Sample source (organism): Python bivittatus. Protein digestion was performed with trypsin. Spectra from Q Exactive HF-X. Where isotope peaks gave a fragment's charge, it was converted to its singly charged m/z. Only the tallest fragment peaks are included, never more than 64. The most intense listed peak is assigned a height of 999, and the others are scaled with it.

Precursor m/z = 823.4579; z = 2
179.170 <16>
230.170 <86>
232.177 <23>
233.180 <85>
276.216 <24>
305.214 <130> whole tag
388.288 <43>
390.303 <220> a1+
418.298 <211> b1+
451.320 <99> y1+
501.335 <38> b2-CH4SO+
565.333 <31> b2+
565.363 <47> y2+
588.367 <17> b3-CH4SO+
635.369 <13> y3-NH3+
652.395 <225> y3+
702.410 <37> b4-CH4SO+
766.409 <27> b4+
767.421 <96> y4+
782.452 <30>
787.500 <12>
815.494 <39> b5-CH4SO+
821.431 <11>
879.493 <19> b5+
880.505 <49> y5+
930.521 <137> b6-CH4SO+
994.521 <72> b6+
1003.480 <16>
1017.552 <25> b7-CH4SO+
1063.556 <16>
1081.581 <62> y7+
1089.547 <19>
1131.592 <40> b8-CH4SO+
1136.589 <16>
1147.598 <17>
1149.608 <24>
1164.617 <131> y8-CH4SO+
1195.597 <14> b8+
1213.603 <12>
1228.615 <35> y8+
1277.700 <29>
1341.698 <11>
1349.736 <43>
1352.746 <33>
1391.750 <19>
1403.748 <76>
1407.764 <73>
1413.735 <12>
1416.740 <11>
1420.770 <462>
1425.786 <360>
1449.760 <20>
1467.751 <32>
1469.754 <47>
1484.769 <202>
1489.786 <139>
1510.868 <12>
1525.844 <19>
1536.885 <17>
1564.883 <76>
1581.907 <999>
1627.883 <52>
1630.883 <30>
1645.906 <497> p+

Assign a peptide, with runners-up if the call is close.
(tmtpro)-IM(ox)SNLDSNK(tmtpro) [0.99]

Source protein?
Protein S100 (LOC103054655, A0A9F5IX15), residues 58 to 66.

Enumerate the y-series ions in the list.
y1, y2, y3, y4, y5, y7 and y8.

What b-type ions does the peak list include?
b1, b2, b4, b5, b6 and b8.